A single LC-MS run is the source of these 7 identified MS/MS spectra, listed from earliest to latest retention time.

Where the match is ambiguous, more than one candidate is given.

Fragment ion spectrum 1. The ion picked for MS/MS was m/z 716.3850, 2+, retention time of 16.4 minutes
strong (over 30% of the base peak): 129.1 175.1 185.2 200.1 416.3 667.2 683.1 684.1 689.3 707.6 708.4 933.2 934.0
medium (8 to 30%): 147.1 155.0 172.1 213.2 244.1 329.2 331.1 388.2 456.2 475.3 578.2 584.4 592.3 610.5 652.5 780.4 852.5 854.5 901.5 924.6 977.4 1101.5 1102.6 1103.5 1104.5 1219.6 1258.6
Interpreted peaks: y1 +K = 147.1, y3 +PS = 331.1, y4 +G = 388.2, y5 +S = 475.3, y6 +C = 578.2, y11 = 1219.6, y11²⁺ = 610.5, y12²⁺ +L = 667.2, b2 +VL = 213.2, b4 +KD = 456.2, b7 +REL = 854.5, b10 +CSG = 1101.5, y1-H2O = 129.1, a2 = 185.2, a5 = 584.4, parent-H2O²⁺ = 707.6, b10 isotope = 1102.6
Match: VLKDRELCSGPSK (prob. 0.90)
From protein: DNA-3-methyladenine glycosylase (MPG, P29372); Location: 208-220

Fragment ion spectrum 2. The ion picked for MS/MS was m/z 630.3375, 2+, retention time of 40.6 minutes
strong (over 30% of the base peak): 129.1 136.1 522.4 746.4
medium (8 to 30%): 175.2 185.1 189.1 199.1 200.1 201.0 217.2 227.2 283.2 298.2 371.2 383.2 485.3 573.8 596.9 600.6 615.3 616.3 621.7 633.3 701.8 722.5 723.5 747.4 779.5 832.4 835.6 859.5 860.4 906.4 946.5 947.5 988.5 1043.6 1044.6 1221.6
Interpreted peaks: y6 = 633.3, y7 +I = 746.4, y8 +L = 859.5, y9 +S = 946.5, y10 +P = 1043.6, y10²⁺ = 522.4, y11²⁺ +C = 573.8, b2 +LC = 217.2, y1-H2O = 129.1, y6-H2O = 615.3, y6-NH3 = 616.3, b2-H2O = 199.1, b4-H2O = 383.2, a2 = 189.1, y7 isotope = 747.4, y8 isotope = 860.4, y9 isotope = 947.5
Match: LCPSLIQESAAK (prob. 0.90)
From protein: tRNA-dihydrouridine(47) synthase [NAD(P)(+)]-like (DUS3L, Q96G46); Location: 123-134

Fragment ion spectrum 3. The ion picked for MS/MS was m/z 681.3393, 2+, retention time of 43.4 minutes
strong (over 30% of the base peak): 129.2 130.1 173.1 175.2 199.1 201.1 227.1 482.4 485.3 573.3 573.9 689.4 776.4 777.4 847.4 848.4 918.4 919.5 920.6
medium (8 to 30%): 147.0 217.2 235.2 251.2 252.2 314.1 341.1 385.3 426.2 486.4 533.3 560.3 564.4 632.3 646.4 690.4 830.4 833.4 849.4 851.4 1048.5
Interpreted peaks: y1 +R = 175.2, y5 = 533.3, y6 +I = 646.4, y8 +SD = 848.4, y9 +A = 919.5, y10 +E = 1048.5, y11²⁺ +P = 573.3, b2 +LC = 217.2, b3 +P = 314.1, y8-H2O = 830.4, y11-H2O²⁺ = 564.4, b2-H2O = 199.1, y8 isotope = 849.4, y9 isotope = 920.6
Match: LCPEASDIATSVR (prob. 0.90)
From protein: RUN and FYVE domain-containing protein 1 (RUFY1, Q96T51); Location: 183-195

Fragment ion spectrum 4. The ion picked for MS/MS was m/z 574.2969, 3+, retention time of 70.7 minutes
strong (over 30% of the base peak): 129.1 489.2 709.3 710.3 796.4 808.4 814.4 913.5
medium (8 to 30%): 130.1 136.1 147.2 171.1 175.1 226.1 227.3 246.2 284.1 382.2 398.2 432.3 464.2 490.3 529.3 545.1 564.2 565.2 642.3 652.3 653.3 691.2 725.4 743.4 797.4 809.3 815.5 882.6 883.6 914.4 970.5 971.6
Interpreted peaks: y1 +K = 147.2, y2 +V = 246.2, y4 +CD = 464.2, y5 +T = 565.2, y6 +S = 652.3, y7 +G = 709.3, y8 +V = 808.4, b3 +MLH = 382.2, b4 +F = 529.3, b5 +L = 642.3, b6 +T = 743.4, b7 +A = 814.4, b8 +V = 913.5, y1-H2O = 129.1, y7-H2O = 691.2, b6-H2O = 725.4, b7-H2O = 796.4, y7 isotope = 710.3, b7-H2O isotope = 797.4, y8 isotope = 809.3, b7 isotope = 815.5, b8 isotope = 914.4
Match: MLHFLTAVVGSTCDVK (prob. 0.90)
From protein: Ataxin-2-like protein (ATXN2L, Q8WWM7); Location: 123-138

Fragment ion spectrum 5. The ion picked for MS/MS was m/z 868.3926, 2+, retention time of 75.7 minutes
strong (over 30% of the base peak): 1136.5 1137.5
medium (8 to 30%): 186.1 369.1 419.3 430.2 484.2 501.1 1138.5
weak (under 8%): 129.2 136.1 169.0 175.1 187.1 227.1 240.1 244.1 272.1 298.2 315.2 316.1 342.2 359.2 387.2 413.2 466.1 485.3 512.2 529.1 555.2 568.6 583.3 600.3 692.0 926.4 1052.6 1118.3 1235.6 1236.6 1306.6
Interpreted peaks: y1 +R = 175.1, y2 +P = 272.1, y3 +F = 419.3, y8 = 926.4, y10 +PL = 1136.5, y11 +V = 1235.6, y12 +A = 1306.6, b2 +AN = 186.1, b3 +E = 315.2, b4 +D = 430.2, b5 +A = 501.1, b6 +V = 600.3, b2-NH3 = 169.0, b3-NH3 = 298.2, b4-NH3 = 413.2, b5-NH3 = 484.2, b6-NH3 = 583.3, y10 isotope = 1137.5, y11 isotope = 1236.6
Match: ANEDAVPLCMSADFPR (prob. 0.90)
From protein: Alpha-ketoglutarate-dependent dioxygenase FTO (FTO, Q9C0B1); Location: 163-178

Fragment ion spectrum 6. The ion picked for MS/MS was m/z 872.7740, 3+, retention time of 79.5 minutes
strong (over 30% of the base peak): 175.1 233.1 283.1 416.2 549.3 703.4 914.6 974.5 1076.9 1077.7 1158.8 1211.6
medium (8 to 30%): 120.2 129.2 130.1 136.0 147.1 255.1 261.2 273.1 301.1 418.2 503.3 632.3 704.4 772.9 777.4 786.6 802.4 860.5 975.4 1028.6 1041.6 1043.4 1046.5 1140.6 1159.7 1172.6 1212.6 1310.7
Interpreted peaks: y1 +R = 175.1, y9 = 1041.6, y10 +V = 1140.6, y11 +A = 1211.6, y12 +V = 1310.7, y17²⁺ = 914.6, y19²⁺ +DI = 1028.6, y20²⁺ +P = 1076.9, y21²⁺ +Y = 1158.8, y21³⁺ = 772.9, b4 = 301.1, b14²⁺ = 703.4, b4-H2O = 283.1, y2-NH3 or a4 = 273.1, imm(Y) = 136.0, y11 isotope = 1212.6
Match: GGSVYPDICTISLVAVSDVNKHADR (prob. 0.90)
From protein: Protein arginine N-methyltransferase 3 (PRMT3, O60678); Location: 355-379

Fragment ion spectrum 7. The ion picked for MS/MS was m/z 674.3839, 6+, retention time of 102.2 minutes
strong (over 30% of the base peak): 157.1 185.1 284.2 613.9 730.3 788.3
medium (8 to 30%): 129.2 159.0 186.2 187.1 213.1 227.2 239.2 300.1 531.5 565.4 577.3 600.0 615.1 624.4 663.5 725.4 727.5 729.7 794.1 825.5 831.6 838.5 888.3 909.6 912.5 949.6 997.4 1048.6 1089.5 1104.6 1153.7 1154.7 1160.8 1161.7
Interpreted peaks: y5 = 624.4, y6 +T = 725.4, y7 +L = 838.5, y8 +A = 909.6, y10 +PF = 1153.7, y10²⁺ = 577.3, y18²⁺ = 997.4, y20²⁺ +DV = 1104.6, y21²⁺ +L = 1160.8, b2 +LA = 185.1, b3 +V = 284.2, b21²⁺ = 1089.5, y1-H2O = 129.2, a2 = 157.1, y10 isotope = 1154.7
Match: LAVLPPELAHTTELHVLDVAGNRLQSLPFALTHLNLK (prob. 0.90)
Molecular formula: C185H302N50O51; Theoretical neutral mass: 4040.2575 Da; From protein: Protein scribble homolog (SCRIB, Q14160); Location: 347-383

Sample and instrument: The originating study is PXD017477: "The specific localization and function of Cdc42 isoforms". The sample originates from Homo sapiens. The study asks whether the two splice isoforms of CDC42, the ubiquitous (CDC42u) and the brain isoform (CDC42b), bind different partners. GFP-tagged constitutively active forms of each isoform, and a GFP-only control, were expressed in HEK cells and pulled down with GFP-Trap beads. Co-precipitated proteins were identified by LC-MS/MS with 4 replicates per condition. The sample was digested using trypsin. Instrument: Orbitrap Fusion (fragmentation by HCD). Fragments were measured at unit resolution, so match them within 0.5 m/z.